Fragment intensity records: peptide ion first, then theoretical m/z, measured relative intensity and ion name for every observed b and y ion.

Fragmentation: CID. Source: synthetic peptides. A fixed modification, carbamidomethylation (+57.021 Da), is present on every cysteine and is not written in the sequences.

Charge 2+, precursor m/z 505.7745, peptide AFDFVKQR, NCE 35
175.12 452 "y1"
219.11 290 "b2"
303.18 355 "y2"
334.14 516 "b3"
339.21 516 "y5^2"
396.72 1000 "y6^2"
418.72 32 "b7^2"
431.27 871 "y3"
470.26 968 "y7^2"
481.21 323 "b4"
530.34 645 "y4"
580.28 161 "b5"
677.41 548 "y5"
792.44 807 "y6"
836.43 194 "b7"

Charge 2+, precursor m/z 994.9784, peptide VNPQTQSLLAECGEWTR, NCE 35
462.25 50 "y3"
648.31 80 "y5"
668.34 20 "b6"
725.34 10 "y12^2"
808.34 150 "y6"
839.90 40 "y14^2"
868.45 60 "b8"
888.42 1000 "y15^2"
937.38 220 "y7"
945.44 30 "y16^2"
981.54 100 "b9"
1008.42 280 "y8"
1052.57 90 "b10"
1121.50 210 "y9"
1181.62 60 "b11"
1234.59 40 "y10"
1321.62 110 "y11"
1341.65 30 "b12"
1398.67 10 "b13"
1449.68 50 "y12"
1527.71 40 "b14"
1550.73 70 "y13"
1713.79 20 "b15"
1775.84 20 "y15"
1814.84 20 "b16"

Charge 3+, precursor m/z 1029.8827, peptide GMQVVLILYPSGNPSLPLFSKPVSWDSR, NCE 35
515.26 20 "b5"
628.35 50 "b6"
650.29 10 "y5"
709.88 30 "y12^2"
741.43 110 "b7"
809.93 20 "y14^2"
846.41 70 "y7"
854.52 240 "b8"
858.46 60 "y15^2"
915.48 20 "y16^2"
943.99 40 "y17^2"
974.51 20 "y8"
987.51 20 "y18^2"
1017.58 220 "b9"
1036.03 30 "y19^2"
1061.54 30 "y9"
1117.57 1000 "y20^2"
1174.11 410 "y21^2"
1208.61 20 "y10"
1230.65 160 "y22^2"
1287.19 120 "y23^2"
1336.73 40 "y24^2"
1418.74 110 "y12"

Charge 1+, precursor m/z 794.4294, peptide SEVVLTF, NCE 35
267.13 20 "y2"
316.15 100 "b3"
415.22 180 "b4"
479.29 40 "y4"
528.30 410 "b5"
578.35 30 "y5"
629.35 1000 "b6"
707.40 10 "y6"

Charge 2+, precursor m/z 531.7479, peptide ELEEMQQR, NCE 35
175.12 180 "y1"
243.13 130 "b2"
281.64 30 "y4^2"
303.18 540 "y2"
346.16 150 "y5^2"
372.18 190 "b3"
410.68 300 "y6^2"
431.24 1000 "y3"
467.23 90 "y7^2"
501.22 230 "b4"
562.28 800 "y4"
632.26 80 "b5"
691.32 620 "y5"
760.32 50 "b6"
820.36 380 "y6"
888.38 50 "b7"
933.45 40 "y7"

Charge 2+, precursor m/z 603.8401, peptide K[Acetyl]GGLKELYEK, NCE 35
228.13 70 "b2"
276.16 390 "y2"
285.16 280 "b3"
328.19 10 "b6^2"
384.73 20 "b7^2"
398.24 170 "b4"
405.22 20 "y6^2"
439.22 350 "y3"
461.77 10 "y7^2"
466.27 70 "b8^2"
490.28 120 "y8^2"
518.79 130 "y9^2"
526.33 110 "b5"
530.79 70 "b9^2"
552.30 400 "y4"
655.38 260 "b6"
681.35 290 "y5"
768.46 500 "b7"
809.44 290 "y6"
922.52 70 "y7"
931.52 920 "b8"
979.55 210 "y8"
1036.57 160 "y9"
1060.57 1000 "b9"

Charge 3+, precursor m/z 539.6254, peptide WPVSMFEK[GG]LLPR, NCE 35
175.12 100 "y1"
249.67 20 "y4^2"
272.17 1000 "y2"
284.14 180 "b2"
370.74 320 "y5^2"
383.21 120 "b3"
385.26 850 "y3"
435.26 90 "y6^2"
470.24 70 "b4"
498.34 800 "y4"
508.80 220 "y7^2"
560.27 120 "b8^2"
574.32 50 "y8^2"
601.28 150 "b5"
616.81 80 "b9^2"
617.83 230 "y9^2"
667.37 360 "y10^2"
673.35 150 "b10^2"
715.89 690 "y11^2"
721.88 40 "b11^2"
740.48 90 "y5"
748.35 160 "b6"
869.52 30 "y6"
877.39 210 "b7"
1016.59 30 "y7"

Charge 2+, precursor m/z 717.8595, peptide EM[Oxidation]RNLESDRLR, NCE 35
288.20 40 "y2"
388.21 20 "y6^2"
438.70 60 "b7^2"
444.30 200 "y3"
444.75 210 "y7^2"
496.21 600 "b8^2"
501.77 120 "y8^2"
547.23 1000 "b4"
559.33 80 "y4"
574.26 80 "b9^2"
630.80 120 "b10^2"
646.36 60 "y5"
653.34 860 "y10^2"
660.31 180 "b5"
775.41 40 "y6"
789.36 20 "b6"
876.39 30 "b7"
888.49 180 "y7"
991.41 500 "b8"
1002.53 60 "y8"
1147.52 10 "b9"
1158.63 80 "y9"
1305.67 30 "y10"

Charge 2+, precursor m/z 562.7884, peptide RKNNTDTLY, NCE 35
182.08 104 "y1"
285.20 52 "b2"
295.17 188 "y2"
307.67 10 "b5^2"
365.19 260 "b6^2"
396.21 62 "y3"
399.25 167 "b3"
415.71 156 "b7^2"
472.25 1000 "b8^2"
484.74 10 "y8^2"
511.24 62 "y4"
513.29 146 "b4"
612.29 10 "y5"
614.34 125 "b5"
726.33 10 "y6"
729.36 656 "b6"
830.41 250 "b7"
943.50 167 "b8"

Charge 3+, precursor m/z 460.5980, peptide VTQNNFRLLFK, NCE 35
201.12 100 "b2"
329.18 10 "b3"
338.73 10 "y5^2"
412.26 20 "y6^2"
430.72 120 "b7^2"
443.22 30 "b4"
469.28 10 "y7^2"
526.31 120 "y8^2"
590.34 1000 "y9^2"
617.34 30 "b10^2"
640.86 510 "y10^2"

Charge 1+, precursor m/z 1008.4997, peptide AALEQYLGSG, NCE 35
385.21 20 "b4"
496.24 40 "y5"
513.27 60 "b5"
624.30 70 "y6"
676.33 410 "b6"
753.34 40 "y7"
789.41 1000 "b7"
846.44 500 "b8"
866.43 40 "y8"
933.47 910 "b9"